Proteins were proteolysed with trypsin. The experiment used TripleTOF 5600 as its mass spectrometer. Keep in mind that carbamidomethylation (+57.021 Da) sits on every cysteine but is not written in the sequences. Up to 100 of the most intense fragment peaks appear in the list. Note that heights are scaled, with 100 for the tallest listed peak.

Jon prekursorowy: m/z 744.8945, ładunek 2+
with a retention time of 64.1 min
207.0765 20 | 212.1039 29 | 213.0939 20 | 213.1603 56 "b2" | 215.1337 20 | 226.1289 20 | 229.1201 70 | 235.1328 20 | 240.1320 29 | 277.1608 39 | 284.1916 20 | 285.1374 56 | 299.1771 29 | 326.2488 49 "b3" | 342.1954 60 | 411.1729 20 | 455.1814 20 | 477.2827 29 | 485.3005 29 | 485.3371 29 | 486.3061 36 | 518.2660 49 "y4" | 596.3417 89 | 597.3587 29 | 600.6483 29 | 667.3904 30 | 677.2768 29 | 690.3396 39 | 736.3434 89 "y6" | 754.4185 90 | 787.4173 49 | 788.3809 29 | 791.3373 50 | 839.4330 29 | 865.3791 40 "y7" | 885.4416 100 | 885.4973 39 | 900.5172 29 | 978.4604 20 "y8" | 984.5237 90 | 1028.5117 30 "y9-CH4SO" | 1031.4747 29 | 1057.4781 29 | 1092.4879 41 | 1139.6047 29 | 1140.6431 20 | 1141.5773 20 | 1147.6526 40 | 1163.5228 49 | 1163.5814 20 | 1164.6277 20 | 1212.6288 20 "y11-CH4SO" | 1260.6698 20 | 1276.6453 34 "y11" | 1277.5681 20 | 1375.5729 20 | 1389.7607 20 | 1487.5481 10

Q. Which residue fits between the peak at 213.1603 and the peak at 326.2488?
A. Spacing 113.0885 -> leucine or isoleucine (L/I), residue mass 113.0841.

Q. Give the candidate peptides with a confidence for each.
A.
  VILANLEAM[Oxidation]AWNK (prob. 0.99)

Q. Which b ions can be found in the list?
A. b2 and b3.

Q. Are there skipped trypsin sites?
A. None were missed.

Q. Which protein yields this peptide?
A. Beta-hexosaminidase (GSONMT00072811001, A0A060VX36), residues 203 to 215 (shared; other genes: 2).

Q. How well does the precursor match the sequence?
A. Theoretical m/z 744.8976; mass error -4.2 ppm.